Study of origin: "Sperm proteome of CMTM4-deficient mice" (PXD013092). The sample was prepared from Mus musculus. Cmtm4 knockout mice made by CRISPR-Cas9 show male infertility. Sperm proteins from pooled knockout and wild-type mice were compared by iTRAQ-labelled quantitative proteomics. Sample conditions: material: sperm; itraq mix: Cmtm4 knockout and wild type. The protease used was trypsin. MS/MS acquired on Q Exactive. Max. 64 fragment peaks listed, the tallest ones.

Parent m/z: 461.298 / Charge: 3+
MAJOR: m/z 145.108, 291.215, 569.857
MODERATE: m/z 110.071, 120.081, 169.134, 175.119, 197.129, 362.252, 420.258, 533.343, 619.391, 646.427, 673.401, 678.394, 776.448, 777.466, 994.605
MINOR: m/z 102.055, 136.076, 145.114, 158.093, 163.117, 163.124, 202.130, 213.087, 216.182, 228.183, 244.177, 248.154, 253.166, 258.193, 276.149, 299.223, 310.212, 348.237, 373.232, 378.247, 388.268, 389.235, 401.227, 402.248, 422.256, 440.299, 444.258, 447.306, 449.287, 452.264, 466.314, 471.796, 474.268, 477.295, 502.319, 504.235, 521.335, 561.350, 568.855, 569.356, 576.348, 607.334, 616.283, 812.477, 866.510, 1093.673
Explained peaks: {"291.215": "y1 +K[iTRAQ4plex]", "362.252": "y2 +A", "576.348": "y4 +DV", "673.401": "y5 +P", "471.796": "y7++ +IR", "521.335": "y8++ +V", "569.857": "y9++ +P", "244.177": "b1 +[iTRAQ4plex]-V", "440.299": "b3 +PV", "812.477": "y6-NH3", "216.182": "a1", "310.212": "PVI internal", "466.314": "PVIR internal", "678.394": "PVIRPD internal", "145.108": "tag ion"}
Best match: [iTRAQ4plex]-VPVIRPDVAK[iTRAQ4plex] (99%)
Modifications: an iTRAQ 4-plex tag on the N-terminus and an iTRAQ 4-plex tag on K10 | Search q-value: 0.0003 | Taxon: Mus musculus